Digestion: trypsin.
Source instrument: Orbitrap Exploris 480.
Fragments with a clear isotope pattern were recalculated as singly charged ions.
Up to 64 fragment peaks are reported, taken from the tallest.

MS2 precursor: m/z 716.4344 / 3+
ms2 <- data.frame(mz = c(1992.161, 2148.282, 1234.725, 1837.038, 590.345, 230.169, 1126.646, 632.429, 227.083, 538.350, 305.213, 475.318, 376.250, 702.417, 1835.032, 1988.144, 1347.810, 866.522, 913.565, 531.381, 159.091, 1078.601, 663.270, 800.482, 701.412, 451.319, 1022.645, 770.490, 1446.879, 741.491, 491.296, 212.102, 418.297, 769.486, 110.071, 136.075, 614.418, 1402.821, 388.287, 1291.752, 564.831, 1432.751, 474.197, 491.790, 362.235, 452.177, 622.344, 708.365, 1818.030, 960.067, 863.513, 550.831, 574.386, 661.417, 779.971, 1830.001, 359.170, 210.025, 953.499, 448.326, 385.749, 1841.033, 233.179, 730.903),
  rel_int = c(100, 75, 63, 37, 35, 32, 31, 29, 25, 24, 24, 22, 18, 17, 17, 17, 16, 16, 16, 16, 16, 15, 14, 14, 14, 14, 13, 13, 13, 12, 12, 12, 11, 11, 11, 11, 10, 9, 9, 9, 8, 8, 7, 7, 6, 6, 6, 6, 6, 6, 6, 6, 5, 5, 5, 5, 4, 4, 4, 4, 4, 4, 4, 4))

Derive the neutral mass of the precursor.
2146.281 Da, which is the difference m/z − 1.00728 multiplied by 3.

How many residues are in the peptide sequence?
It contains 11 residues.

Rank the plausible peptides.
(tmtpro)-AVDK(tmtpro)PDIVYSK(tmtpro)
Chance of being right: 0.99

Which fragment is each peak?
ion	m/z
y1	451.32
y2	538.35
y3	701.41
y4	800.48
y5	913.57
b1	376.25
b2	475.32
b3	590.35
b4	1022.65
b6	1234.73
b7	1347.81
b8	1446.88
Y immonium	136.08
intact tag	305.21